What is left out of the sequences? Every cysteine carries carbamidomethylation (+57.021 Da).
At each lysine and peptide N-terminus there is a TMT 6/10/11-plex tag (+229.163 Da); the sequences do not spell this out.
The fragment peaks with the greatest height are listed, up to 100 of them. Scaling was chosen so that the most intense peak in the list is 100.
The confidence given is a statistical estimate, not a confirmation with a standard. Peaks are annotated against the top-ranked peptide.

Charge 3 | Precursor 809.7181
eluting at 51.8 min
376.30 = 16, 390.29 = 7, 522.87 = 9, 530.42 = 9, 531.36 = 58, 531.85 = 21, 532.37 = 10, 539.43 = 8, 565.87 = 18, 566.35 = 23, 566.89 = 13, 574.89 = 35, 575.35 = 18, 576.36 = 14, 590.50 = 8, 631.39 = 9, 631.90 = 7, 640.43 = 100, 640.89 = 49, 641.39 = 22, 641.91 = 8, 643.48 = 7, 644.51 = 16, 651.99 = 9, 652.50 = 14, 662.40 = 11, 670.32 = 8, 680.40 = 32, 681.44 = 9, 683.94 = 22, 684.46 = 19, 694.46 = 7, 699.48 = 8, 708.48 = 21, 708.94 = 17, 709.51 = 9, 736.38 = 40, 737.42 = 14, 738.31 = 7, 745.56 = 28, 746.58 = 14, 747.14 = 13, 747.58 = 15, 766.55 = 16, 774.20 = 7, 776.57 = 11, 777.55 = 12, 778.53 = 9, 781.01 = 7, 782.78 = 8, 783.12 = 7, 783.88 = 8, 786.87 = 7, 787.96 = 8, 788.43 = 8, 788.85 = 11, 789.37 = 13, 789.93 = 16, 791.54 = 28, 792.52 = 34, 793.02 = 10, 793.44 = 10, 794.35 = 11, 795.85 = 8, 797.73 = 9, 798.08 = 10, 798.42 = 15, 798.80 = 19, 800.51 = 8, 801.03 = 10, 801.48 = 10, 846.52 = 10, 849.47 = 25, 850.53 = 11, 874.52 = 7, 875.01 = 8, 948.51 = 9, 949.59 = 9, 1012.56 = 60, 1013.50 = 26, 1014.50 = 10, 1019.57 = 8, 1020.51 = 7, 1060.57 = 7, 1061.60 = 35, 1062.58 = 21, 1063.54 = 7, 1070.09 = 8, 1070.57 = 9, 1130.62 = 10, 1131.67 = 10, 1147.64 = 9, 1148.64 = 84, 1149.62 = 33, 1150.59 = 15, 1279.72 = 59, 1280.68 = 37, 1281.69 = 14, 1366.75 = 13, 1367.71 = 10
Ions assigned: {"y3": 390.29, "b8(2+)": 531.36, "b9(2+)": 574.89, "y5": 576.36, "y11(2+)": 640.43, "b11(2+)": 651.99, "b4-18": 662.40, "b4": 680.40, "b4 iso1": 681.44, "y12(2+)": 683.94, "b12(2+)": 708.48, "y6": 736.38, "y6 iso1": 737.42, "b13-18(2+)": 781.01, "b13(2+)": 789.93, "y14(2+)": 797.73, "b14(2+)": 846.52, "y7": 849.47, "y7 iso1": 850.53, "y16(2+)": 874.52, "b7": 948.51, "y8": 1012.56, "y8 iso1": 1013.50, "b17(2+)": 1019.57, "b8": 1061.60, "b8 iso1": 1062.58, "b18(2+)": 1070.09, "b9-18": 1130.62, "b9": 1148.64, "b9 iso1": 1149.62, "y11": 1279.72, "y11 iso1": 1280.68, "y12": 1366.75, "y12 iso1": 1367.71}
Match: N[+0.9840]SM[+15.9949]TPGNLSPGIYLCN[+0.9840]ATNR (more likely than not); or NSM[+15.9949]TPGN[+0.9840]LSPGIYLCN[+0.9840]ATNR (less likely)
These differ only in where the modification sits.

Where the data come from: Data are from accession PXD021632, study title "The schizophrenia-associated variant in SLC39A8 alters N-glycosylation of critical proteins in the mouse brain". Conditions of this sample: organism: Mus musculus; material: cerebral cortex; time: adult; extract: N-glycopeptides (HILIC and multi-lectin enrichment, PNGase F deglycosylated); fraction: 8. Protease used: trypsin. Spectra were recorded on Orbitrap Fusion Lumos using CID fragmentation. Fragments were measured at unit resolution, so match them within 0.5 m/z.